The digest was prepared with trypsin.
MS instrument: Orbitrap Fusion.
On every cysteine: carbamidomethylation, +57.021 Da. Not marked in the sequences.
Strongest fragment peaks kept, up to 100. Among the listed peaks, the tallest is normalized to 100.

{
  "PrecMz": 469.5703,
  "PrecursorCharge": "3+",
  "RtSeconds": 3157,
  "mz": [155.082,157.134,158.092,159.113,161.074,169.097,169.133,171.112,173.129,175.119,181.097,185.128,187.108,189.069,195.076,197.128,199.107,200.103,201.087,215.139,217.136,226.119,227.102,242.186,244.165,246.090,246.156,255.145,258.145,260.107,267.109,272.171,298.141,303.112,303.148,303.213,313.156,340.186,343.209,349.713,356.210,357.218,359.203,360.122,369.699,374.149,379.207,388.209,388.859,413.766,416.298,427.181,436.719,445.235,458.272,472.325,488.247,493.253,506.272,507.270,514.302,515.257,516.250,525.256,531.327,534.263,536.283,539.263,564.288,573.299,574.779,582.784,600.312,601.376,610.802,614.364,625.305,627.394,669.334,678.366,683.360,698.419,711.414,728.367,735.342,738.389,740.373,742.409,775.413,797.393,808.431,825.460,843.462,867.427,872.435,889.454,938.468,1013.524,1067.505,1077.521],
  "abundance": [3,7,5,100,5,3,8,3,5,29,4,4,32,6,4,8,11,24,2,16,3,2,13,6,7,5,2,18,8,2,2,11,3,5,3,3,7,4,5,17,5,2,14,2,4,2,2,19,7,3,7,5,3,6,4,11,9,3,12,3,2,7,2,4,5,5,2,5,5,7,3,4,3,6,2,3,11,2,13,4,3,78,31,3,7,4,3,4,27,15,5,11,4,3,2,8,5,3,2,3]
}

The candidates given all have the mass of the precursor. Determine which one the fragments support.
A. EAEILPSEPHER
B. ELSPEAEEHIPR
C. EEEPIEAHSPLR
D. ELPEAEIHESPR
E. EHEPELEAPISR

The answer is D, ELPEAEIHESPR. The number of matched b and y ions is 3 for A, 5 for B, 1 for C, 14 for D and 5 for E.

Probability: 0.99
Peak labels: 158.092: y1-NH3 | 175.119: y1 | 215.139: a2 | 255.145: y2-NH3 | 272.171: y2 | 313.156: y5++ | 340.186: b3 | 359.203: y3 | 369.699: y6++ | 388.859: y10+++ | 488.247: y4 | 525.256: y9-H2O++ | 534.263: y9++ | 582.784: y10++ | 625.305: y5 | 738.389: y6 | 867.427: y7 | 938.468: y8 | 1067.505: y9
Probable co-eluting peptide: SVAAGMNPM(ox)DLKR, 3+, precursor 469.24. Ions: 187.108: b2 | 258.145: b3 | 303.213: y2 | 416.298: y3 | 531.327: y4 | 775.413: y6 | 889.454: y7 | 1077.521: y9